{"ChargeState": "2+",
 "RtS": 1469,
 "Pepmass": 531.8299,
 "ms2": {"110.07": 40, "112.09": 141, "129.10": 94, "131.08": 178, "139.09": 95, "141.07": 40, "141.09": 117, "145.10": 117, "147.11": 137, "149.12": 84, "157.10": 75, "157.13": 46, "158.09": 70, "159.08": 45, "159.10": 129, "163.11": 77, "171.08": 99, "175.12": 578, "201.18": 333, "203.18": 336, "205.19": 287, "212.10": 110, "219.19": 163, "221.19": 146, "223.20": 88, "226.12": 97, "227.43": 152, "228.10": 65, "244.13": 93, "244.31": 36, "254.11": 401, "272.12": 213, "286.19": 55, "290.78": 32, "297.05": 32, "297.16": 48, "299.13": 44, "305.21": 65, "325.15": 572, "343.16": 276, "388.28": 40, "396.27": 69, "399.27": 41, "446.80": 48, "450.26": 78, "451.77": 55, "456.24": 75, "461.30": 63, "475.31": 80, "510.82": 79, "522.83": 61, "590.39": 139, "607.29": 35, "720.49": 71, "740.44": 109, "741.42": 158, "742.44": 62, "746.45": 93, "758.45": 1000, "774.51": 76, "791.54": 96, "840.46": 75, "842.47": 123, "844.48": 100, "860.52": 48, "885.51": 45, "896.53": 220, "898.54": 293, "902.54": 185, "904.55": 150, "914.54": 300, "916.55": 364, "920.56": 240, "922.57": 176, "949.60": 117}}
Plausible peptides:
1) (+42.01)-AGTALK(+304.21)R (prob. 0.99)
PTMs: acetylation on the N-terminus and an iTRAQ 8-plex tag on K6
Formula: C39[13C]7H83N14[15N]O13
Precursor error: -4.5 ppm
Matched intensity: 30%
Bond coverage: 6 of 6
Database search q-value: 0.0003
Neutral mass: 1061.645 Da
Identified fragments: 175.12 y1 | 720.49 y3 | 791.54 y4 | 396.27 y4²⁺ | 446.80 y5²⁺ | 949.60 y6 | 475.31 y6²⁺ | 171.08 b2 | 272.12 b3 | 343.16 b4 | 456.24 b5 | 158.09 y1-NH3 | 590.39 y2-NH3 | 774.51 y4-NH3 | 254.11 b3-H2O | 325.15 b4-H2O | 244.13 a3 | 522.83 precursor-H2O²⁺ | 112.09 Imm-R-NH3

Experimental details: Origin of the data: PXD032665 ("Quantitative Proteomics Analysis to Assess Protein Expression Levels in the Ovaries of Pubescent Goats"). This sample is of Capra hircus origin. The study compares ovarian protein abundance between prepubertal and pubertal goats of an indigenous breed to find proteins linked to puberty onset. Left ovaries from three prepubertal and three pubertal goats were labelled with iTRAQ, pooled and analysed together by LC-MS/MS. The sample: strain: Anhui white goat; material: ovary; itraq mix: prepubertal and pubertal ovaries. The proteins were cleaved with trypsin. Instrument of acquisition: Q Exactive HF.